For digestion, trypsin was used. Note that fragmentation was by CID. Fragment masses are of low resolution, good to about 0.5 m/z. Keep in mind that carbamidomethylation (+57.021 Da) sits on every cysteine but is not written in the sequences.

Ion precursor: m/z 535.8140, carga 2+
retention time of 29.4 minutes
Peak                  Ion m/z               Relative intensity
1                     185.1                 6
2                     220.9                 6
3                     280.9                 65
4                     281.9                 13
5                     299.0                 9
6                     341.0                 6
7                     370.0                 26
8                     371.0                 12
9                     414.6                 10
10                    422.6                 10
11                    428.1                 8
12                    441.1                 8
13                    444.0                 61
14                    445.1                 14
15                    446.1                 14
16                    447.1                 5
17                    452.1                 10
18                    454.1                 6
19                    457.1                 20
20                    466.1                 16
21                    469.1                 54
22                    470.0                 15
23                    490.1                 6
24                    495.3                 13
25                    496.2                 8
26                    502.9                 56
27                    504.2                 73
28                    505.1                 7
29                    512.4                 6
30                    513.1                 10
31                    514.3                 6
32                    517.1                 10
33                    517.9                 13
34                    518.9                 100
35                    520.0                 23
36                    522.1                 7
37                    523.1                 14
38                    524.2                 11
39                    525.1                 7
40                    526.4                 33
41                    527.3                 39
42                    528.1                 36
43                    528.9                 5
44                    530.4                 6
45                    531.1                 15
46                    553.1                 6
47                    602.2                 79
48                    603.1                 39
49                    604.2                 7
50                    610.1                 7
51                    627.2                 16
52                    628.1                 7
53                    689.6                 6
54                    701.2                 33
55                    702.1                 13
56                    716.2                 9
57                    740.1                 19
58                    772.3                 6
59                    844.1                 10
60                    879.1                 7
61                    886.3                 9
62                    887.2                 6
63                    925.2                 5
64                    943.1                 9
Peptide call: ALNAVASPTVK - high, 99%
Modified residues: none; Theoretical neutral mass: 1069.6132 Da; Error: +0.3 ppm; Share of listed intensity explained: 45%; Bonds covered: 6 of 10; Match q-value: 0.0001; Precursor neutral mass: 1069.613 Da
Labelled peaks: 602.2 y6, 280.9 b3-H2O, 444.0 y4 or y9^2+, 469.1 b5, 603.1 y6 isotope, 701.2 y7, 526.4 precursor-H2O^2+, 370.0 b4, 627.2 b7, 531.1 y5, 470.0 b5 isotope, 523.1 b6-NH3, 702.1 y7 isotope, 513.1 y5-H2O, 452.1 b5-NH3, 886.3 y9, 299.0 b3, 441.1 a5, 610.1 b7-NH3, 628.1 b7 isotope, 522.1 b6-H2O, 772.3 y8, 887.2 y9 isotope